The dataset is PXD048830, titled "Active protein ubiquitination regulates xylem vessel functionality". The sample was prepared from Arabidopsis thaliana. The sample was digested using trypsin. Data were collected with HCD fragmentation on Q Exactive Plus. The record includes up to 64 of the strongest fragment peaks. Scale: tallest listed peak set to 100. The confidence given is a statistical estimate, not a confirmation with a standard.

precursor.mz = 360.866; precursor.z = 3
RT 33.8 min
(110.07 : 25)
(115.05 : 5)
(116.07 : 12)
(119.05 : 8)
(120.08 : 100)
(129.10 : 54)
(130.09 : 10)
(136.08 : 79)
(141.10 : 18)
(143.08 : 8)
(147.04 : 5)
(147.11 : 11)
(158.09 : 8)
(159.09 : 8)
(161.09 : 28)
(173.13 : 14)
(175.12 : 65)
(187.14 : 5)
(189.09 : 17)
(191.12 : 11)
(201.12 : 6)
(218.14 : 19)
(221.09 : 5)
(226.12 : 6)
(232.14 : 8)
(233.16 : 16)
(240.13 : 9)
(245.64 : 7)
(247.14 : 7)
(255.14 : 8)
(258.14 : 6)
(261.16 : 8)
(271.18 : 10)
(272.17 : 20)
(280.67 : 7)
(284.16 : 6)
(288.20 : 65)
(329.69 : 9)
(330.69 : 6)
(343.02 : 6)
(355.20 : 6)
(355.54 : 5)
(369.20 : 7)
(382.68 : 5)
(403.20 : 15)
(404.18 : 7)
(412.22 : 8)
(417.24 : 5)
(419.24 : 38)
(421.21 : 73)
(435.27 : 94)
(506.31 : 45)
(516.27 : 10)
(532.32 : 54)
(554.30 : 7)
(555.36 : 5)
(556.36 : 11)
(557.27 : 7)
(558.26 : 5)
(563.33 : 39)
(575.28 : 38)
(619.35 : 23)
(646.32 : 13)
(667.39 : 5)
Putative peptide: KEYPGAFIR - near certain, 99%
Modified residues: none; Chemical formula: C51H77N13O13; Theoretical neutral mass: 1079.5764 Da; Matched intensity: 58%; Cleavages seen: 7 of 8; Stretches of unproven order: K1-E2
Interpreted peaks: {"120.08": "imm. F", "435.27": "y3+", "136.08": "imm. Y", "421.21": "b3+", "175.12": "y1+", "288.20": "y2+", "506.31": "y4+", "563.33": "y5+", "575.28": "b5+", "218.14": "y3++", "233.16": "internal FI-CO", "403.20": "b3-H2O+", "646.32": "b6+", "271.18": "y2-NH3+", "240.13": "b2-H2O+", "158.09": "y1-NH3+", "261.16": "internal FI", "404.18": "b3-NH3+", "557.27": "b5-H2O+", "226.12": "internal PGA", "330.69": "y6++", "258.14": "b2+"}